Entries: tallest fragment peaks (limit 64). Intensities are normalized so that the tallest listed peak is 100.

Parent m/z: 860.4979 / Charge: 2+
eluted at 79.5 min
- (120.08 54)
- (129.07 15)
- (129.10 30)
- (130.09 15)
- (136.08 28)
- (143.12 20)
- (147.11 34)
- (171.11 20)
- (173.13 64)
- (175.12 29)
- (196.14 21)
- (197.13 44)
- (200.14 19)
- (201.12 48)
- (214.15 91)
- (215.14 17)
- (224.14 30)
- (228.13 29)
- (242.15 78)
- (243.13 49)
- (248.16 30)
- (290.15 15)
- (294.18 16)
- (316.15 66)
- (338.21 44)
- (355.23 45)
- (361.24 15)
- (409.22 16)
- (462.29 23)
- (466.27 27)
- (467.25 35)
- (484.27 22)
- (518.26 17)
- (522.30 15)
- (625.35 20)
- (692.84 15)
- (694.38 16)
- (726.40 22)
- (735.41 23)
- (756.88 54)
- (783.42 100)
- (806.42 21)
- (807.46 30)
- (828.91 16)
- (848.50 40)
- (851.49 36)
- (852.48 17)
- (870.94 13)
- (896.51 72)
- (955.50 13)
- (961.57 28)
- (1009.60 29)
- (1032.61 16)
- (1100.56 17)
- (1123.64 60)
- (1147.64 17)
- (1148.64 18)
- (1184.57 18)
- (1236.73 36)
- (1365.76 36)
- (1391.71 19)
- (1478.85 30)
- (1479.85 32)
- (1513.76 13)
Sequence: QLLELNLLGTYTLTK
Est. probability: 99%
Mods: none
Molecular formula: C79H134N18O24
Monoisotopic mass: 1718.9818 Da
Share of listed intensity explained: 63%
Taxon: Bos taurus
Stretches of unproven order: Q1-L2
Annotation:
129.10  y1-H2O
130.09  y1-NH3
136.08  imm(Y)
143.12  int. LG-CO
147.11  y1
171.11  int. LG
197.13  int. TL-H2O
200.14  int. LN-CO
214.15  a2
215.14  int. TL
224.14  b2-H2O
228.13  int. LN
242.15  b2
243.13  int. LE
248.16  y2
338.21  b3-NH3
355.23  b3
361.24  y3
462.29  y4
466.27  b4-H2O
467.25  b4-NH3
484.27  b4
625.35  y5
694.38  b6-NH3
726.40  y6
783.42  y7
807.46  b7-NH3
851.49  prec-H2O²⁺
896.51  y8
1009.60  y9
1123.64  y10
1236.73  y11
1365.76  y12
1478.85  y13
1479.85  y13 iso1

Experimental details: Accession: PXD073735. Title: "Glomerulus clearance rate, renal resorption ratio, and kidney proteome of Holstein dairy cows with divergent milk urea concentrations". Species: Bos taurus. The sample: strain: German Holstein; material: kidney cortex and medulla; medium: total mixed ration, 15% crude protein. Cleavage enzyme: trypsin. Analysis was carried out on Q Exactive HF.